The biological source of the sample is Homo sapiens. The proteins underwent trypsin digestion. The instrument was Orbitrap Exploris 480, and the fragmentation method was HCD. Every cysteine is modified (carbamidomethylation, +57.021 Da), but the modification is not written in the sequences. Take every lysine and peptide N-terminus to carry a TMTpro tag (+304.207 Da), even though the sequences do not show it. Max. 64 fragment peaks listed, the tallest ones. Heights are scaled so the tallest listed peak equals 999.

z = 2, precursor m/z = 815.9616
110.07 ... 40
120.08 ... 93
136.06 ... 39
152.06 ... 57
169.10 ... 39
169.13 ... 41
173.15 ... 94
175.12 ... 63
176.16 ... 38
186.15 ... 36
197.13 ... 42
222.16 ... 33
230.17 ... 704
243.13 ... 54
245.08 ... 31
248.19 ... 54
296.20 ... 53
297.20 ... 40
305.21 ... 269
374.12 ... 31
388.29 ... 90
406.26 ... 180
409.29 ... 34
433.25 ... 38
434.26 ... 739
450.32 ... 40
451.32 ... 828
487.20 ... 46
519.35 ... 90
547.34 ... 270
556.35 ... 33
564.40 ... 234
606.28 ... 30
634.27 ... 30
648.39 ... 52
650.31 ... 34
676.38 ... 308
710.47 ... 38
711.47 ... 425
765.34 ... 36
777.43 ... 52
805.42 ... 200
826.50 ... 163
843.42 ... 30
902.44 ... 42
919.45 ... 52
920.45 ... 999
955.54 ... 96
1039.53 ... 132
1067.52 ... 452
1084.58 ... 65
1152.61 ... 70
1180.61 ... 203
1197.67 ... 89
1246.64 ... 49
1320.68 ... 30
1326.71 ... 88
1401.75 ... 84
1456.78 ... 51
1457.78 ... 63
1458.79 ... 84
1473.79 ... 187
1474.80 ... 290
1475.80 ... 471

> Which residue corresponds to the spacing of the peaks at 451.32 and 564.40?
The match is leucine or isoleucine (L/I): gap 113.08, residue mass 113.08.

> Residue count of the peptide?
The peptide is 8 residues long.

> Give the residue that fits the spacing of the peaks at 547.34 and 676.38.
That is a gap of 129.04, so it matches glutamate (E) (residue mass 129.04).

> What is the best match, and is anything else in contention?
{"ELEEDFIK": "very high"}

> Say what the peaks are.
y1: 451.32
y2: 564.40
y3: 711.47
y4: 826.50
y5: 955.54
y6: 1084.58
y7: 1197.67
b1: 434.26
b2: 547.34
b3: 676.38
b4: 805.42
b5: 920.45
b6: 1067.52
b7: 1180.61
b5-H2O: 902.44
a1: 406.26
a2: 519.35
a3: 648.39
a4: 777.43
a6: 1039.53
a7: 1152.61
int(LE): 243.13
int(ED): 245.08
int(EED): 374.12
int(LEED): 487.20
immonium F: 120.08
cleaved tag: 305.21